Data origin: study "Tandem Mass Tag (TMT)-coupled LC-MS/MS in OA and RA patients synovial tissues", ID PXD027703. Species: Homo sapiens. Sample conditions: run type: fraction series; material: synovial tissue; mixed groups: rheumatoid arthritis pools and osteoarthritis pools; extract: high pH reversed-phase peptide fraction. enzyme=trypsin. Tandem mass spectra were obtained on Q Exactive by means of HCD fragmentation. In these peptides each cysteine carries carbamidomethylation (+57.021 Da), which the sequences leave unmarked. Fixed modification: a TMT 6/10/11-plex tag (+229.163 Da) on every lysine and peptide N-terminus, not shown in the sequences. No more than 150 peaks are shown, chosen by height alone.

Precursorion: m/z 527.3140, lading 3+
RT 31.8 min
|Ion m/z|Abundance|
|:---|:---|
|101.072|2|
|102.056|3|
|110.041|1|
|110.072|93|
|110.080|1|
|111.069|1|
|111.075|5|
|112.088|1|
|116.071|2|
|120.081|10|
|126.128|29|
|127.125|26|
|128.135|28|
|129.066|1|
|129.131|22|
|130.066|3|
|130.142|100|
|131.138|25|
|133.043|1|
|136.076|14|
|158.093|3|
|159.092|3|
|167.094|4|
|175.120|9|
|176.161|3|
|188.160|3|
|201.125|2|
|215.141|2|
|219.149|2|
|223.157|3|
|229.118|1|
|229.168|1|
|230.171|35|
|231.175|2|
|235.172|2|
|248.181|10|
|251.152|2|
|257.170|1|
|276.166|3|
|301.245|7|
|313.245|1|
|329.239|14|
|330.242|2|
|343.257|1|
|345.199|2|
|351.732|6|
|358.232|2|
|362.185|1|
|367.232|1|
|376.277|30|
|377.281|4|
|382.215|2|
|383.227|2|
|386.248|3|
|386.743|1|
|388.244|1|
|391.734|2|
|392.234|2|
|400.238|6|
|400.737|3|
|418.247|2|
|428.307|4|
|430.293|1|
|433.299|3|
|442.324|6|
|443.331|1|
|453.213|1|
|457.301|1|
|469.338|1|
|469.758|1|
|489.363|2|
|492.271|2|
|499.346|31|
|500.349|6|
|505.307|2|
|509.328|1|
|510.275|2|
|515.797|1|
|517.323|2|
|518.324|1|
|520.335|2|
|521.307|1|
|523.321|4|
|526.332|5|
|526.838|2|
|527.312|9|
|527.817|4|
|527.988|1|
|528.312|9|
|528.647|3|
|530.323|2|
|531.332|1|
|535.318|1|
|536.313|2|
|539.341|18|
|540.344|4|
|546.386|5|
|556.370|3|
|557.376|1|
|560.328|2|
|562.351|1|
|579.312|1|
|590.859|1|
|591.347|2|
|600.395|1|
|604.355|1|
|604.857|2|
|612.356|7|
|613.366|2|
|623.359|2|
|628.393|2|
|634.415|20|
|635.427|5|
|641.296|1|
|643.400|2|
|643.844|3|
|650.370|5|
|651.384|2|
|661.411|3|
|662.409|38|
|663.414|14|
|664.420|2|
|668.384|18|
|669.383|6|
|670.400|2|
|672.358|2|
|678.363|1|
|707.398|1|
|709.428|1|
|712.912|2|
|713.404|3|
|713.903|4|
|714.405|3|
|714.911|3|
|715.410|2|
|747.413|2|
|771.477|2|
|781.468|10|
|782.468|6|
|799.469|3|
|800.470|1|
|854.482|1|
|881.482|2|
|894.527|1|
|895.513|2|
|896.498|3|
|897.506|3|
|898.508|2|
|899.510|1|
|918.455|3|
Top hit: VIGYHLEYK (0.99)
Modified residues: only the fixed ones | Share of listed intensity explained: 72% | Backbone bonds with an ion: 8 of 8 | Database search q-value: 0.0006
Peak annotations:
E immonium: 102.056
H immonium: 110.072
H immonium isotope: 111.075
tag reporter: 126.128
tag reporter: 127.125
tag reporter: 128.135
tag reporter: 129.131
tag reporter: 130.142
tag reporter: 131.138
Y immonium: 136.076
internal HL-CO: 223.157
whole tag: 230.171
whole tag isotope: 231.175
internal HL: 251.152
a1: 301.245
b1: 329.239
b1 isotope: 330.242
y1: 376.277
y1 isotope: 377.281
b5++: 400.238
b5++ isotope: 400.737
b2: 442.324
b2 isotope: 443.331
b3: 499.346
b3 isotope: 500.349
b7++: 521.307
precursor+++: 527.312
y2: 539.341
y2 isotope: 540.344
a4: 634.415
y3-H2O: 650.370
b4: 662.409
b4 isotope: 663.414
b4 2nd isotope: 664.420
y3: 668.384
y3 isotope: 669.383
a5: 771.477
y4: 781.468
y4 isotope: 782.468
b5: 799.469
b5 isotope: 800.470